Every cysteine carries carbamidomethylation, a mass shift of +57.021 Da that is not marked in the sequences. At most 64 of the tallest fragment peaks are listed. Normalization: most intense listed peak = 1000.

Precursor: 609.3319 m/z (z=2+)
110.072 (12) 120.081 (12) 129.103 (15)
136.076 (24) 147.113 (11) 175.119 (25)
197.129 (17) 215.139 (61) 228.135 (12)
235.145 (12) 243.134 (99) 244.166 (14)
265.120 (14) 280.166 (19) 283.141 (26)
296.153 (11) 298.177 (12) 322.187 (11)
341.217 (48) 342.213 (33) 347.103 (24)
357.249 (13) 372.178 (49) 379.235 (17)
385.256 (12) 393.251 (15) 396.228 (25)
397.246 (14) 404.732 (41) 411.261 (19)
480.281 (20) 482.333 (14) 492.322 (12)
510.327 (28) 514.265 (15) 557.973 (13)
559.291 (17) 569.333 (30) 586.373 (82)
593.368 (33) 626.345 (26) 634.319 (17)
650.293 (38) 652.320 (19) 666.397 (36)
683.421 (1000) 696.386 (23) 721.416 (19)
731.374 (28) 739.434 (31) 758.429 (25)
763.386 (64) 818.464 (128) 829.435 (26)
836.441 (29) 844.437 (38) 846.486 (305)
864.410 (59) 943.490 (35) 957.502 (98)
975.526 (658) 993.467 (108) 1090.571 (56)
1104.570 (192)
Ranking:
- LEEYPGQLLR (confidence 99%)
Mods: none
Chemical formula: C55H88N14O17
Precursor error: +3.3 ppm
Matched intensity: 65%
Bond coverage: 6 of 9
Observed mass: 1216.649 Da
Order not fixed by the main ion series: G6-L9
Peaks accounted for: {"175.119": "y1 +R", "586.373": "y5", "683.421": "y6 +P", "342.213": "y6^2", "846.486": "y7 +Y", "975.526": "y8 +E", "1104.570": "y9 +E", "243.134": "b2 +LE", "372.178": "b3 +E", "666.397": "y6-NH3", "215.139": "a2", "283.141": "int PGQ", "396.228": "int PGQL", "136.076": "immonium Y"}

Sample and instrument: Species listed for the study: Homo sapiens and Toxoplasma gondii RH. Digest: trypsin. MS instrument: Q Exactive HF.